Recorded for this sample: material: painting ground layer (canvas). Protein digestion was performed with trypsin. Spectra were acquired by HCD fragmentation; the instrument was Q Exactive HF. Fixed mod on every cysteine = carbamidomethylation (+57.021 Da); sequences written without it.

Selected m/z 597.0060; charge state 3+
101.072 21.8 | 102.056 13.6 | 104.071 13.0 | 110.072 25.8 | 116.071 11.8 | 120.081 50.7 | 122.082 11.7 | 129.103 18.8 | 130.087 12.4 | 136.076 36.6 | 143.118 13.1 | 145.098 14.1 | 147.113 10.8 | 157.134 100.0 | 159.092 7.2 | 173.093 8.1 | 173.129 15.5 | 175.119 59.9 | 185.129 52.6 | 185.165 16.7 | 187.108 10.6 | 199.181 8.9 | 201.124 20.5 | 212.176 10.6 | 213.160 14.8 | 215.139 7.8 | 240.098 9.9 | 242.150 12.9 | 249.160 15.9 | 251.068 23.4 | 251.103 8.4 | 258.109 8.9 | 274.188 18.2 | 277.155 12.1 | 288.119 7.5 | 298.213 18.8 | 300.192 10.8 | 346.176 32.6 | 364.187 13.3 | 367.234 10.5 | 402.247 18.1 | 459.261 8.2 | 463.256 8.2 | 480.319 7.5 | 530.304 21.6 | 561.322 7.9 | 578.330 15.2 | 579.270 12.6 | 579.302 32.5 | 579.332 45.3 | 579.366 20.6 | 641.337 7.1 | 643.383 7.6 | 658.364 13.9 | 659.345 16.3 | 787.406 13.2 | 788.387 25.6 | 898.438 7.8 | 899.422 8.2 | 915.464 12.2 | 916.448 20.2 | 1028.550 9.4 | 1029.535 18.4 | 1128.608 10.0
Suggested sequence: AIIYSIVLQ[+0.9840]EQQQVR
Estimated probability: 0.65
Next best: AIIYSIVLQEQ[+0.9840]QQVR - 0.30
Precursor neutral mass: 1787.996 Da
Identified fragments (top candidate):
157.134: a2
175.119: y1
185.129: b2
136.076: immonium Y
346.176: internal IYS-H2O
101.072: immonium Q
530.304: y4
916.448: y7
298.213: b3
1029.535: y8
274.188: y2
402.247: y3
658.364: y5
102.056: immonium E
364.187: internal IYS
787.406: y6
300.192: internal SIV
1128.608: y9
463.256: internal YSIV
899.422: y7-NH3
898.438: y7-H2O
643.383: b6-H2O
641.337: y5-NH3